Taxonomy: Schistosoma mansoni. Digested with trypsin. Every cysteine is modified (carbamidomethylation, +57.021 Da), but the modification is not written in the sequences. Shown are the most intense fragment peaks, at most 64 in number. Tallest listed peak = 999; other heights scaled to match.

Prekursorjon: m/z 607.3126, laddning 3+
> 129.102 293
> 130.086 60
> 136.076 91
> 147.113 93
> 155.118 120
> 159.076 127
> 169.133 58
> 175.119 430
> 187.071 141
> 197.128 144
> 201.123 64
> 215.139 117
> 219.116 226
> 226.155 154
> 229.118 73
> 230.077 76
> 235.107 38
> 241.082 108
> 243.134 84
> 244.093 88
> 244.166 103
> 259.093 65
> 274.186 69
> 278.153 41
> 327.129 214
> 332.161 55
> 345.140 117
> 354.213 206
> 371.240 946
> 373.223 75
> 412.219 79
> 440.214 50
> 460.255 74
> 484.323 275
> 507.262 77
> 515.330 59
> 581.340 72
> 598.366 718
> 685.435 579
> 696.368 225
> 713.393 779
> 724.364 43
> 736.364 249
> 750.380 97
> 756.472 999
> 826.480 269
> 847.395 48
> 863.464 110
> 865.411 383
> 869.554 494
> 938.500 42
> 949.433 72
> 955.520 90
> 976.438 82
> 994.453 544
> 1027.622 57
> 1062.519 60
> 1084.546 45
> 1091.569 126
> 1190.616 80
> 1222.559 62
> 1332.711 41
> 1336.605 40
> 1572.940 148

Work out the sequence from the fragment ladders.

The precursor at m/z 607.3126, charge 3+, has a neutral mass of 1818.916 Da.

The y ions, taken from the C-terminus, build up from water plus a proton (19.018):
y1 175.119: +156.101 = R
y2 274.186: +99.067 = V
y3 371.240: +97.054 = P
y4 484.323: +113.083 = L/I
y5 598.366: +114.043 = N
y6 713.393: +115.027 = D
y7 826.480: +113.087 = L/I
y8 955.520: +129.040 = E
Step from the final y ion to the whole peptide (MH+): 864.40 = a gap (residues unknown)

In the b series, reading runs from the N-terminus and begins at a proton (1.007):
b2 226.155: +225.148 = possibly K + P (order not shown)
b3 373.223: +147.068 = F
b4 460.255: +87.032 = S
b6 736.364: +276.109 = possibly E + F (order not shown)
b7 865.411: +129.047 = E
b8 994.453: +129.042 = E
b10 1222.559: +228.106 = possibly D + L/I, or E + V, or M + P (order not shown)
b11 1336.605: +114.046 = N

Result: [gap 225.148]FS[gap 276.109]EELDNLPVR, incomplete where a mass is shown. Read L as L or I.

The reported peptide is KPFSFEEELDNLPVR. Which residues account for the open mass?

- KP: calculated 225.148, observed 225.148
- FE: calculated 276.111, observed 276.109
Whole peptide: calculated 1818.915 Da, measured 1818.916.

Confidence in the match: confident, 99%
Ion assignments:
175.119 → y1
274.186 → y2
371.240 → y3
484.323 → y4
598.366 → y5
713.393 → y6
826.480 → y7
955.520 → y8
226.155 → b2
373.223 → b3
460.255 → b4
736.364 → b6
865.411 → b7
994.453 → b8
1222.559 → b10
1336.605 → b11
354.213 → y3-NH3
581.340 → y5-NH3
696.368 → y6-NH3
938.500 → y8-NH3
847.395 → b7-H2O
976.438 → b8-H2O
169.133 → PV-CO internal
197.128 → PV internal
201.123 → LD-CO internal
215.139 → EL-CO internal
229.118 → LD internal
230.077 → DN internal
235.107 → FS internal
241.082 → EE-H2O internal
243.134 → EL internal
259.093 → EE internal
332.161 → PFS internal
440.214 → DNLP internal
Probable second peptide in the scan: DAGTIAGLNILR/2 at m/z 607.35, with b2 187.071, b3 244.093, b4 345.140, y4 515.330, y6 685.435, y7 756.472, y8 869.554, y10 1027.622